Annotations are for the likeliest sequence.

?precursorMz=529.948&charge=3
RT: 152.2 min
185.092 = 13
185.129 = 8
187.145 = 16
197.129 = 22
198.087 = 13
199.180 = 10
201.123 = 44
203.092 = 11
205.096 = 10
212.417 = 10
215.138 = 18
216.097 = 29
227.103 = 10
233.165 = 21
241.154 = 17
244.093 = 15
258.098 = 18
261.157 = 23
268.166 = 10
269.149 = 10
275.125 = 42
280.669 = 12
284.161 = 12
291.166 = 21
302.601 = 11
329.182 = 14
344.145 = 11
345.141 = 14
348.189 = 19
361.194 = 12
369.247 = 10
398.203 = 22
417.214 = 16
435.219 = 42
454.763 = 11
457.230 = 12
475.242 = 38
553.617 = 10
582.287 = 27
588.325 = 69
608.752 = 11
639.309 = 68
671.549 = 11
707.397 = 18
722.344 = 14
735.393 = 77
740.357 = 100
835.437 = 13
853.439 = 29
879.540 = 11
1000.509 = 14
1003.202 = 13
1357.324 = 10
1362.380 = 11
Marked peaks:
291.166  y3 +SGK
348.189  y4 +G
435.219  y5 +S
582.287  y6 +F
639.309  y7 +G
740.357  y8 +T
853.439  y9 +L
1000.509  y10 +F
275.125  b2 +HH
475.242  b4 +SL
588.325  b5 +I
735.393  b6 +F
722.344  y8-18
835.437  y9-18
344.145  b3-18
457.230  b4-18
707.397  a6
187.145  internal LT-28
197.129  internal LT-18
201.123  internal SL
205.096  internal GF
215.138  internal LT
Putative peptide: HHSLIFLTGFSGSGK
Estimated probability: 99%
Mods: none
Formula: C73H110N20O20
Theoretical neutral mass: 1586.8205 Da
Intensity explained: 63%
Backbone bonds with an ion: 10 of 14
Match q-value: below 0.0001
Source protein: Shikimate kinase (aroK, Q8KCL0)
Residues: 3-17
Precursor neutral mass: 1586.822 Da

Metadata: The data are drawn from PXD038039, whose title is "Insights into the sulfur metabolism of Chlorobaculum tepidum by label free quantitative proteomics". Species sampled: Chlorobaculum tepidum TLS. The sample: material: whole cell lysate; time: 20 hours post incubation. Protease: trypsin. Acquired with HCD fragmentation.